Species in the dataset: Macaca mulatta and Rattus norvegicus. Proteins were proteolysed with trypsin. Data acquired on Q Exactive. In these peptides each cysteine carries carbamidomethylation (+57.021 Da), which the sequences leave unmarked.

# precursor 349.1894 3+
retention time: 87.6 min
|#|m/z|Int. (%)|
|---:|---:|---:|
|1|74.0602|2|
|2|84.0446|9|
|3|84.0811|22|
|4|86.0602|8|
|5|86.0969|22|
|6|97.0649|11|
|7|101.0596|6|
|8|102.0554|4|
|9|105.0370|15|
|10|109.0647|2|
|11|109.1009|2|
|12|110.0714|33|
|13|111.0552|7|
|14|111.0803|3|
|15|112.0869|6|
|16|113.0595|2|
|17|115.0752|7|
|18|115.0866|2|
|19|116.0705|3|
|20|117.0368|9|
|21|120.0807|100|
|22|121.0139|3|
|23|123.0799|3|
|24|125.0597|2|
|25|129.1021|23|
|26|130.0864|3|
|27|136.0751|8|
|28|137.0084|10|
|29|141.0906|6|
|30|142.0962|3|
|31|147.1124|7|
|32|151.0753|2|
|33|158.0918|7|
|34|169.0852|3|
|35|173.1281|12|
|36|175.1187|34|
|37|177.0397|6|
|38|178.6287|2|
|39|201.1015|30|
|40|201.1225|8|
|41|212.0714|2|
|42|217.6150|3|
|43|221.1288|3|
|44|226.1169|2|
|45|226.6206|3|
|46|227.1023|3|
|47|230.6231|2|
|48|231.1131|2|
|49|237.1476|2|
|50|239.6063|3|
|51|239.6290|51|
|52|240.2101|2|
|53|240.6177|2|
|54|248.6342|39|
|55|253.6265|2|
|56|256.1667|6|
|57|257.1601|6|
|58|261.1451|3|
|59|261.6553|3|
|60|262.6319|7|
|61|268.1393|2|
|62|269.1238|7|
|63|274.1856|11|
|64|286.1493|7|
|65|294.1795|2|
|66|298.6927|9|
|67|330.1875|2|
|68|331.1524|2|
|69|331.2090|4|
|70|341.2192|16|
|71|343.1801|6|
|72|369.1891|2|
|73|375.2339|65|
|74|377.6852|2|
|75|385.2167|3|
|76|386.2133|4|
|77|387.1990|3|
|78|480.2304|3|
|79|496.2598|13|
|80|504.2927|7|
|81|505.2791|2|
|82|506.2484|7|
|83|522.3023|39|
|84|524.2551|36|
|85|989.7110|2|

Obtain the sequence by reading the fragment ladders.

For precursor m/z 349.1894 and charge 3+: neutral mass 1044.546 Da.

The y ladder begins at 19.018 (water plus a proton) and is read from the C-terminus:
y1 175.1187: +156.1009 = R
y2 274.1856: +99.0669 = V
y3 375.2339: +101.0483 = T
y4 522.3023: +147.0684 = F
Last y ion to whole peptide (MH+): 523.25 = an unread stretch

b fragments, read from the N-terminus, starting with one proton (1.007):
b2 286.1493: +285.1420 = a gap that could be E + R, or V + W
b3 387.1990: +101.0497 = T
b4 524.2551: +137.0561 = H

Putting the steps together: [gap 285.1420]THFTVR. This is not a full sequence.

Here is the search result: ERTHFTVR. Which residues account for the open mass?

Gap 285.1420 -> ER (285.144)
Whole peptide: calculated 1044.546 Da, measured 1044.546.

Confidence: firm, 99%
What each peak is:
imm. T	74.06
imm. E-H2O	84.04
a1	102.06
imm. H	110.07
imm. R-NH3	112.09
imm. F	120.08
y1-NH3	158.09
int TV-CO	173.13
y1	175.12
int TV	201.12
b4-H2O²⁺	253.63
y2-NH3	257.16
y4²⁺	261.66
b4²⁺	262.63
b2-H2O	268.14
b2-NH3	269.12
y2	274.19
b2	286.15
y5²⁺	330.19
p-H2O³⁺	343.18
b3-H2O	369.19
y3	375.23
b6-H2O²⁺	377.69
b3	387.20
a4	496.26
y4-H2O	504.29
y4-NH3	505.28
b4-H2O	506.25
y4	522.30
b4	524.26